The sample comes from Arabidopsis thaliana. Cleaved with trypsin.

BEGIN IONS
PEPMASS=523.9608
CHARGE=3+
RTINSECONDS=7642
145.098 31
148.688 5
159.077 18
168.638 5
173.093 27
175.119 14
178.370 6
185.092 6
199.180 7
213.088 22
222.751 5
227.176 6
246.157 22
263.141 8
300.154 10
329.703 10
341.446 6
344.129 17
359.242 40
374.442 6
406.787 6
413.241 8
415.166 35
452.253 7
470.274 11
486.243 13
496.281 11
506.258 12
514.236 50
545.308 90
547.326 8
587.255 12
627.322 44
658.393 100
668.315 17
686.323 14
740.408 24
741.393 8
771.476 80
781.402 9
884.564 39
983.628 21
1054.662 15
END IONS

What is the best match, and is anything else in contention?
ATPDMAVILLE[+57.0215]IAR (prob. 90%)

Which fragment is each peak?
mz,ion
658.393,y5
545.308,y4
771.476,y6
514.236,int. PDMAV
627.322,int. PDMAVI
359.242,y3
884.564,y7
415.166,int. PDMA
145.098,a2
173.093,b2
246.157,y2
213.088,int. PD
983.628,y8
344.129,int. PDM
668.315,b7-H2O
1054.662,y9
686.323,b7
175.119,y1
587.255,b6
329.703,y5^2
781.402,b8-H2O
413.241,int. LLE[+57.0215]
199.180,int. IL-CO
227.176,int. IL
185.092,int. PD-CO

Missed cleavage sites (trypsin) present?
The peptide contains none.

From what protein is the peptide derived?
SH3 domain-containing protein (TASH3, F4IL68), residues 628 to 641; it is shared, with other genes numbering 5.

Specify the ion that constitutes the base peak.
The peak at m/z 658.393 comes from y5, that is, the last 5 residues (LEIAR), charge 1+.